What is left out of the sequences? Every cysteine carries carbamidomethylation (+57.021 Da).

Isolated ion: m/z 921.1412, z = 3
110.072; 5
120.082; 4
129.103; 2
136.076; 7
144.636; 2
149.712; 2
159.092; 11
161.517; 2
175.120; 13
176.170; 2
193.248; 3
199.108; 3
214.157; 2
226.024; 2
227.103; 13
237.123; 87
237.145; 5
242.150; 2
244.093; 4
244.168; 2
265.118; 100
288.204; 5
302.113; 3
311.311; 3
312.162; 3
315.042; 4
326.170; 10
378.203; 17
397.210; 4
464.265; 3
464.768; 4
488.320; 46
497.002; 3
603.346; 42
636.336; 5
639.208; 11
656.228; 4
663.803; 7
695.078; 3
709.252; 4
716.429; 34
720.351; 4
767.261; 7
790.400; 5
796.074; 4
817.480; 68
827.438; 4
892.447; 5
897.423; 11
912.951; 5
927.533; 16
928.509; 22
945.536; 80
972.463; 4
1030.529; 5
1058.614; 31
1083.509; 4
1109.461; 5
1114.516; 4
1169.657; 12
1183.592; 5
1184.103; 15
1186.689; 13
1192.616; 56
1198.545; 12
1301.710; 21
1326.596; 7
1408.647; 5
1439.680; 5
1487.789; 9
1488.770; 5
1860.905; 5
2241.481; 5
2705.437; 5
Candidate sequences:
* TYLPEVAKEQDWDQIQTIDSLLR, very high
Theoretical neutral mass: 2760.3970 Da
Mass error: +1.7 ppm
Share of listed intensity explained: 79%
Bond coverage: 13 of 22
Neutral mass: 2760.402 Da
Peak identities:
imm. Y	136.076
imm. W	159.092
y1	175.120
internal PE-CO	199.108
internal QI-CO	214.157
internal PE	227.103
a2	237.123
internal QI	242.150
internal QD	244.093
b2	265.118
y2	288.204
internal DW	302.113
internal PEV	326.170
b3	378.203
internal PEVA	397.210
y8-H2O^2+	464.265
y4	488.320
y5	603.346
y6	716.429
y7	817.480
y8-H2O	927.533
y8-NH3	928.509
y8	945.536
y9	1058.614
y10-NH3	1169.657
y20-NH3^2+	1184.103
y10	1186.689
y20^2+	1192.616
y11	1301.710
y12	1487.789

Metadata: The sample material stems from Homo sapiens. Fragmentation was done with HCD.